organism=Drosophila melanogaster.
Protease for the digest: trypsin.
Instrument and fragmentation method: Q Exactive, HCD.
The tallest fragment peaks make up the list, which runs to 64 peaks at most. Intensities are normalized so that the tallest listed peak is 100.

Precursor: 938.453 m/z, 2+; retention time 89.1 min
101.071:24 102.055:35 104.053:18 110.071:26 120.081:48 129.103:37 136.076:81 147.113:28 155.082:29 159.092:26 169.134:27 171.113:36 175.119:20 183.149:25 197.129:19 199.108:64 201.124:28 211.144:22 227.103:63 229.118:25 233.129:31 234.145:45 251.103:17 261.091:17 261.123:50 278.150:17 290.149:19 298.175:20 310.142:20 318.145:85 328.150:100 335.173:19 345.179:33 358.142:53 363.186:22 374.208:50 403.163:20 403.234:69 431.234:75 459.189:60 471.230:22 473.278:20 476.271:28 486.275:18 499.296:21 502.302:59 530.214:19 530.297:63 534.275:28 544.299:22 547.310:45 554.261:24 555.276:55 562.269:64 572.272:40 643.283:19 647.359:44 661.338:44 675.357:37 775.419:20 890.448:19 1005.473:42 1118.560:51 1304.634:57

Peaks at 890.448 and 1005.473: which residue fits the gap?
Subtraction gives 115.025, which matches the residue mass of aspartate (D) (115.027).

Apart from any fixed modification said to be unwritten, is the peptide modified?
None.

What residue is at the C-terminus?
Lysine (K)

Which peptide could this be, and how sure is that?
* TPEMLWLDDLDALESK (confident)

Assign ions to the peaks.
147.11 (y1), 234.15 (y2), 363.19 (y3), 476.27 (y4), 547.31 (y5), 775.42 (y7), 890.45 (y8), 1005.47 (y9), 1118.56 (y10), 1304.63 (y11), 199.11 (b2), 328.15 (b3), 459.19 (b4), 572.27 (b5), 129.10 (y1-H2O), 345.18 (y3-H2O), 310.14 (b3-H2O), 554.26 (b5-H2O), 171.11 (a2), 358.14 (internal PEM), 471.23 (internal PEML), 544.30 (internal MLWL), 102.06 (imm(E)), 104.05 (imm(M)), 159.09 (imm(W))